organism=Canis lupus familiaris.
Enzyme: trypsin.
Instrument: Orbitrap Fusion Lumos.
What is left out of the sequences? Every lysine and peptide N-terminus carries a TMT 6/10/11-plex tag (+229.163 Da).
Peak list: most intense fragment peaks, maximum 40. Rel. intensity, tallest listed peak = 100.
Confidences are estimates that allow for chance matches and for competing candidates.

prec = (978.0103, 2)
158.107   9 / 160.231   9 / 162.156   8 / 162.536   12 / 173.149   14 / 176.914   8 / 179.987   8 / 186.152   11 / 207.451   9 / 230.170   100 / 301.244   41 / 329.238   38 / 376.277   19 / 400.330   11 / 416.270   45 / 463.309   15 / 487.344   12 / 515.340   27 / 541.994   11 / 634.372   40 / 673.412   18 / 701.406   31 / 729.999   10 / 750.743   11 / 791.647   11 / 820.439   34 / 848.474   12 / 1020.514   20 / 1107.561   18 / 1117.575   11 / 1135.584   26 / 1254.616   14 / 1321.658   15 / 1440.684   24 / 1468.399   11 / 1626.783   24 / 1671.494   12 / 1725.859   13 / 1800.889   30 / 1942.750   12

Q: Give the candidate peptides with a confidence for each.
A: VSVGEFSAEGEGNSK
Reliability: 0.99

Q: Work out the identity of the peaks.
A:
* 230.170 = intact tag
* 301.244 = a1
* 329.238 = b1
* 376.277 = y1
* 416.270 = b2
* 463.309 = y2
* 487.344 = a3
* 515.340 = b3
* 634.372 = y4
* 673.412 = a5
* 701.406 = b5
* 820.439 = y6
* 848.474 = b6
* 1020.514 = y8
* 1107.561 = y9
* 1117.575 = b9-18
* 1135.584 = b9
* 1254.616 = y10
* 1321.658 = b11
* 1440.684 = y12
* 1626.783 = y14

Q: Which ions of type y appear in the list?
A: y1, y2, y4, y6, y8, y9, y10, y12 and y14.

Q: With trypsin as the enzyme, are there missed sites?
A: None.